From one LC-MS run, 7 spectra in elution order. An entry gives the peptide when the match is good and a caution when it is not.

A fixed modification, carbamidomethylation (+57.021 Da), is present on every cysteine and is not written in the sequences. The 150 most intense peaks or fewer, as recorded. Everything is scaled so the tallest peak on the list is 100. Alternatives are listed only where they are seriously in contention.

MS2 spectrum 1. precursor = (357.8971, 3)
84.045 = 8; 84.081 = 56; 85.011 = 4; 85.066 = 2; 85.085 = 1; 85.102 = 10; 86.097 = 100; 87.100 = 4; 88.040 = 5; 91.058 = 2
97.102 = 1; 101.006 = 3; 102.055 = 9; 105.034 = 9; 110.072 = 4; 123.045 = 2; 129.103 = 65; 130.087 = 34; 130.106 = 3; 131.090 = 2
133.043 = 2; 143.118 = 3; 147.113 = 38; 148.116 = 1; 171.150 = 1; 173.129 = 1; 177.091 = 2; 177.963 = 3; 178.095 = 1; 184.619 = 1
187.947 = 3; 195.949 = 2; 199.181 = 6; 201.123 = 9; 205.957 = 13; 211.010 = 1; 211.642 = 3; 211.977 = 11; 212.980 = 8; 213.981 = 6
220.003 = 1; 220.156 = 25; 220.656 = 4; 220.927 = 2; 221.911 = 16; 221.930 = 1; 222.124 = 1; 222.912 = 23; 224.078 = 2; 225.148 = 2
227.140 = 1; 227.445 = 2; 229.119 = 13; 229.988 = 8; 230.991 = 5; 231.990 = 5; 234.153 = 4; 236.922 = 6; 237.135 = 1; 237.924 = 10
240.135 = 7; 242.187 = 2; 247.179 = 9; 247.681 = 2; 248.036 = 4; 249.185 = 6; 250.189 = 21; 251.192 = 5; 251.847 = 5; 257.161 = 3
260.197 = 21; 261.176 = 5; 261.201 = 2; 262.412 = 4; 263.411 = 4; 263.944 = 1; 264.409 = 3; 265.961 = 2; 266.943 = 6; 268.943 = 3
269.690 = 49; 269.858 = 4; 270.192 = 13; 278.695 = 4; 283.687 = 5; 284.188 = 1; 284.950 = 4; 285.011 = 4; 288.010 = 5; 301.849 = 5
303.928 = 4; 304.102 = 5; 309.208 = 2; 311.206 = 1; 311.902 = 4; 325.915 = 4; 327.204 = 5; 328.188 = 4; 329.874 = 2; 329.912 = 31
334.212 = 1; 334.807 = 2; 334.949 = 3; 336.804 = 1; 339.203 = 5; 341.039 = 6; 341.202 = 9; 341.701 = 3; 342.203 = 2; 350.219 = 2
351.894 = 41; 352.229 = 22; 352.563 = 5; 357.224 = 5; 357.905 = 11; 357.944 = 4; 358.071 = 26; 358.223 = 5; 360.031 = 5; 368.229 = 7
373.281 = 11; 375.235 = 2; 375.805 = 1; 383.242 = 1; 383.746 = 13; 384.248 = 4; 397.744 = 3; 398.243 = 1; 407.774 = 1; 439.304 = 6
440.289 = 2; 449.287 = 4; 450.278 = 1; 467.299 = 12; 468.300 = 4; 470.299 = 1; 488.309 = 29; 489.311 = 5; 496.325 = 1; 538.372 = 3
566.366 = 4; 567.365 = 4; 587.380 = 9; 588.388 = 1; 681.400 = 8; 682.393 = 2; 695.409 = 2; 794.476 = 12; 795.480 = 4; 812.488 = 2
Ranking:
* EKKVVDLIK	very likely
Modifications: none
Stretches of unproven order: E1-K2, K3-V4
Fragment assignments: 147.11 -> y1 | 260.20 -> y2 | 373.28 -> y3 | 488.31 -> y4 | 587.38 -> y5 | 407.77 -> y7²⁺ | 812.49 -> b7 | 129.10 -> y1-H2O | 130.09 -> y1-NH3 | 242.19 -> y2-H2O | 470.30 -> y4-H2O | 240.14 -> b2-H2O | 368.23 -> b3-H2O | 184.62 -> b3-H2O²⁺ | 467.30 -> b4-H2O | 234.15 -> b4-H2O²⁺ | 566.37 -> b5-H2O | 283.69 -> b5-H2O²⁺ | 681.40 -> b6-H2O | 341.20 -> b6-H2O²⁺ | 794.48 -> b7-H2O | 397.74 -> b7-H2O²⁺ | 102.06 -> a1 | 351.89 -> prec-H2O³⁺ | 328.19 -> internal-VDL | 342.20 -> internal-DLI | 84.05 -> E-H2O immonium | 84.08 -> K-NH3 immonium | 86.10 -> L/I immonium | 88.04 -> D immonium | 85.09 -> K-NH3 immonium isotope | 87.10 -> L/I immonium isotope | 130.11 -> y1-H2O isotope | 131.09 -> y1-NH3 isotope | 148.12 -> y1 isotope | 261.20 -> y2 isotope | 284.19 -> b5-H2O²⁺ isotope | 341.70 -> b6-H2O²⁺ isotope | 352.23 -> prec-H2O³⁺ isotope | 352.56 -> prec-H2O³⁺ 2nd isotope | 398.24 -> b7-H2O²⁺ isotope | 468.30 -> b4-H2O isotope | 489.31 -> y4 isotope | 588.39 -> y5 isotope | 795.48 -> b7-H2O isotope

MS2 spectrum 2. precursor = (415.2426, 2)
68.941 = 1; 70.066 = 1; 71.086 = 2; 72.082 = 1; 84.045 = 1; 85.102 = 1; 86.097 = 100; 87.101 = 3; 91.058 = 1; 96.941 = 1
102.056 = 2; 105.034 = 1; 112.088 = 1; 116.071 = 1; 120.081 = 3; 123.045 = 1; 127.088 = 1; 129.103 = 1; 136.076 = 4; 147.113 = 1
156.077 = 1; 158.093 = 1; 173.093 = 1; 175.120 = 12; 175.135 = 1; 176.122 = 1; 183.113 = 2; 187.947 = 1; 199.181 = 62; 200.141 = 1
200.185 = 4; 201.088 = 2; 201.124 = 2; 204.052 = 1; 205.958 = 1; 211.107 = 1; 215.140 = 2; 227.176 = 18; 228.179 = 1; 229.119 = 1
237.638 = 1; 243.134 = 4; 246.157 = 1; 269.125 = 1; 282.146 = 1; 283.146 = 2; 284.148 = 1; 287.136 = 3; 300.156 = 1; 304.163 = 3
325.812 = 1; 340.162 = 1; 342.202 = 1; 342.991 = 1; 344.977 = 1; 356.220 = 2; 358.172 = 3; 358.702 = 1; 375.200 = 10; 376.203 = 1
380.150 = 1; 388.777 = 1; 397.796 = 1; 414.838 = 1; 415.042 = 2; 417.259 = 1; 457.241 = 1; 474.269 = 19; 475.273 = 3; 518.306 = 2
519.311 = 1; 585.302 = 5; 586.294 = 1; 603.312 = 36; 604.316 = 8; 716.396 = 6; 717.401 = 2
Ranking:
* LLEVAER	very likely
Modifications: none
Stretches of unproven order: none
Fragment assignments: 175.12 -> y1 | 304.16 -> y2 | 375.20 -> y3 | 474.27 -> y4 | 237.64 -> y4²⁺ | 603.31 -> y5 | 716.40 -> y6 | 358.70 -> y6²⁺ | 227.18 -> b2 | 356.22 -> b3 | 158.09 -> y1-NH3 | 287.14 -> y2-NH3 | 358.17 -> y3-NH3 | 457.24 -> y4-NH3 | 585.30 -> y5-H2O | 199.18 -> a2 | 173.09 -> internal-AE-CO | 201.09 -> internal-AE | 201.12 -> internal-EV-CO | 211.11 -> internal-EV-H2O | 215.14 -> internal-LE-CO | 229.12 -> internal-EV | 243.13 -> internal-LE | 282.15 -> internal-EVA-H2O | 300.16 -> internal-EVA | 342.20 -> internal-LEV | 72.08 -> V immonium | 84.05 -> E-H2O immonium | 86.10 -> L/I immonium | 102.06 -> E immonium | 112.09 -> R-NH3 immonium | 87.10 -> L/I immonium isotope | 176.12 -> y1 isotope | 200.19 -> a2 isotope | 228.18 -> b2 isotope | 376.20 -> y3 isotope | 475.27 -> y4 isotope | 604.32 -> y5 isotope | 717.40 -> y6 isotope

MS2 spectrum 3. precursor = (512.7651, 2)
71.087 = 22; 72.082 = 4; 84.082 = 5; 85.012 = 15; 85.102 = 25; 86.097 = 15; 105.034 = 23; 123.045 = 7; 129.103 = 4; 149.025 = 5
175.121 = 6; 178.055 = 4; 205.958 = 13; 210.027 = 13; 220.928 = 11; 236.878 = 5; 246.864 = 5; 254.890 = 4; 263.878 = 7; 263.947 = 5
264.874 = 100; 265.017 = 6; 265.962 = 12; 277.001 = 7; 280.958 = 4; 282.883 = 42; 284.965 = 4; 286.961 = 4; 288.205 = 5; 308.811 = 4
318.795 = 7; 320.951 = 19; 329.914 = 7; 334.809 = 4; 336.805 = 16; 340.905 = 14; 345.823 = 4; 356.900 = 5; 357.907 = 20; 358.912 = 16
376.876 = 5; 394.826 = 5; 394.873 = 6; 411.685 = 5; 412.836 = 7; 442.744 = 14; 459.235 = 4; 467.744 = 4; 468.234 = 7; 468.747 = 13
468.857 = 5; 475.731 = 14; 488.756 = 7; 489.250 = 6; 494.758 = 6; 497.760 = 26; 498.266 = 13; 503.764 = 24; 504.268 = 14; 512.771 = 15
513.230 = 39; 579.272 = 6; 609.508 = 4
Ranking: unassigned

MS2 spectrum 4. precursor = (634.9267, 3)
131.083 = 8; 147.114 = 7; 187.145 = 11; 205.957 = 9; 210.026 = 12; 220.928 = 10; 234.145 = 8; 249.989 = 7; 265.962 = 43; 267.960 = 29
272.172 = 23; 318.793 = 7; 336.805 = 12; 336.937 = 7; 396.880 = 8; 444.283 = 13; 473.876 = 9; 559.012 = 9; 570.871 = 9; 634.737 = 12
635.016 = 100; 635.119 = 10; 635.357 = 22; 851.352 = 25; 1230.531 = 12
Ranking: no confident match

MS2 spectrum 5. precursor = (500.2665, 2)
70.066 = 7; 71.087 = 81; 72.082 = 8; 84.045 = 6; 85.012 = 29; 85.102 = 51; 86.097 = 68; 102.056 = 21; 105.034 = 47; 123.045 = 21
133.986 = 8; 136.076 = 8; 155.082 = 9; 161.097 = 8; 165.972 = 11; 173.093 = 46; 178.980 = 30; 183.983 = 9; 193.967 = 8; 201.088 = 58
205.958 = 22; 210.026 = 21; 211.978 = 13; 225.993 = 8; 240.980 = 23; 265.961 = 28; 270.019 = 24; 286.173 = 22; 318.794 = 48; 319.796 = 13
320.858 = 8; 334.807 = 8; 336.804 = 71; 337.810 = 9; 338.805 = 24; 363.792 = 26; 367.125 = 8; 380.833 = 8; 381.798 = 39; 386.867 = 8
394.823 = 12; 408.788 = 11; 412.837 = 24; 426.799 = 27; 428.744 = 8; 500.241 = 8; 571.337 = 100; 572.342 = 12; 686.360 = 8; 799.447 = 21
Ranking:
* AEIDPIWR	toss-up
Fragment assignments: 571.34 -> y4 | 286.17 -> y4²⁺ | 686.36 -> y5 | 799.45 -> y6 | 201.09 -> b2 | 173.09 -> a2 | 70.07 -> P immonium | 84.05 -> E-H2O immonium | 86.10 -> L/I immonium | 102.06 -> E immonium | 572.34 -> y4 isotope

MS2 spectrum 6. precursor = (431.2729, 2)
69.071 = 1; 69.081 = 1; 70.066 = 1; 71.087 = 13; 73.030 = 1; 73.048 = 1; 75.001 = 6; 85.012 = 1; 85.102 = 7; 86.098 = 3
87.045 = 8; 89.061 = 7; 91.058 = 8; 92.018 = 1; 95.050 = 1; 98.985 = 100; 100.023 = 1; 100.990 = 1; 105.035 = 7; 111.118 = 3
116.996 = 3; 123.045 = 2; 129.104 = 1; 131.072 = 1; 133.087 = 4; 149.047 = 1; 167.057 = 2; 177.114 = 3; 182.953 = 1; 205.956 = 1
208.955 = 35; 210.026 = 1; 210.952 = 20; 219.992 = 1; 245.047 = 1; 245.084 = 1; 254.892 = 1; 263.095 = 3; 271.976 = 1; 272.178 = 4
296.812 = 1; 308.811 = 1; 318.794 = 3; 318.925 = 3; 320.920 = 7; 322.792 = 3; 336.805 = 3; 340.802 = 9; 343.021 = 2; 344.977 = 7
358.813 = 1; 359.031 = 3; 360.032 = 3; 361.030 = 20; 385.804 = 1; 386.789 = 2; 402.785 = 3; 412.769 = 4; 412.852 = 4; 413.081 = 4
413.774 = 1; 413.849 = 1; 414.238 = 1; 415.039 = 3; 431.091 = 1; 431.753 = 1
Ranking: unidentified

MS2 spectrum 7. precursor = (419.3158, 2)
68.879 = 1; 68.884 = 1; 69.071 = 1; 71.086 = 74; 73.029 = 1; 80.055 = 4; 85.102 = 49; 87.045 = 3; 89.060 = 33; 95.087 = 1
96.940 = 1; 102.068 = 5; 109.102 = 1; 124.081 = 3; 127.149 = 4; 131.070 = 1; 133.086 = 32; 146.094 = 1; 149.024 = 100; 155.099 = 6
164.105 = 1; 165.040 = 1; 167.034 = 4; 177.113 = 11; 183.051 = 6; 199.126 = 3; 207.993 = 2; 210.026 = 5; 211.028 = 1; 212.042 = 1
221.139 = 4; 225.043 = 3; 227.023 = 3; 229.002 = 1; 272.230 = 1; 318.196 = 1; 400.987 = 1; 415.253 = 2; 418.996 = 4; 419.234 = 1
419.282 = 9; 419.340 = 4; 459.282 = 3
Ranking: no confident match

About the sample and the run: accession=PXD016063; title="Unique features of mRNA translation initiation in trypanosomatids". The study's record names Leishmania tarentolae and Trypanosoma cruzi strain CL Brener. The study determines the cryo-EM structure of the 43S pre-initiation complex from Trypanosoma cruzi and compares features with mammals. Mass spectrometry identified the protein composition of purified initiation complexes, including a kinetoplastid-specific DDX60-like helicase. Proteins precipitated with ammonium acetate in methanol, trypsin digested, analysed by nanoLC-MS/MS on a Q Exactive Plus with EASY-nLC 1000. The protease used was trypsin.